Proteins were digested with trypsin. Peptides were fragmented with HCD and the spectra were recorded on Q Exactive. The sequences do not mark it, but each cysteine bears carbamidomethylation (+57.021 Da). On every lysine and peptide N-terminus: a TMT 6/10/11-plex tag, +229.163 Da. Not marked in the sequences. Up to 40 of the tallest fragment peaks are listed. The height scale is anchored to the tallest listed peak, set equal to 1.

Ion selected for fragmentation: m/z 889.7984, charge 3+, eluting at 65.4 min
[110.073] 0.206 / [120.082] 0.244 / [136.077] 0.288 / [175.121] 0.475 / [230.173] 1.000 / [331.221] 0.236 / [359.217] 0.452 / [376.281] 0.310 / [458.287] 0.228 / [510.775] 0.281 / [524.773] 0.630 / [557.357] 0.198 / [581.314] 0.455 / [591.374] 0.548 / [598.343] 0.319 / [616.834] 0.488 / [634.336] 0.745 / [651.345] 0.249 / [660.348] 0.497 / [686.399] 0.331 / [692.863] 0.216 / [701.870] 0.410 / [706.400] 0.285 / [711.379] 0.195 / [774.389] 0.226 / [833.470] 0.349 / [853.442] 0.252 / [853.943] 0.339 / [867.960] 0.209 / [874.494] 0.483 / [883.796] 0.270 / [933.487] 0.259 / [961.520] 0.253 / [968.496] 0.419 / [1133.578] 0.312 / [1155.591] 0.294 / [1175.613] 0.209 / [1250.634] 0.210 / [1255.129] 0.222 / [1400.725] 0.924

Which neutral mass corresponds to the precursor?
From (m/z − 1.00728) × 3 we get 2666.373 Da.

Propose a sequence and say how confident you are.
EVVEFYRDPQLESNLSQAASR - 0.99

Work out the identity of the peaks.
{"imm F": 120.082, "imm Y": 136.077, "y1": 175.121, "whole tag": 230.173, "a1": 331.221, "b1": 359.217, "b2": 458.287, "b3": 557.357, "b8 2+": 634.336, "b4": 686.399, "b5": 833.470, "b12 2+": 867.960, "prec-H2O 3+": 883.796, "y9": 933.487, "b14 2+": 968.496, "y11": 1175.613, "b8-NH3": 1250.634, "y13": 1400.725}

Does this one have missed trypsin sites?
The count is 1, after R7.

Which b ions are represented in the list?
b1, b2, b3, b4, b5, b8, b12 and b14.

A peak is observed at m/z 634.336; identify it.
It is b8 2+ at m/z 634.336: the first 8 residues (EVVEFYRD), charge 2+.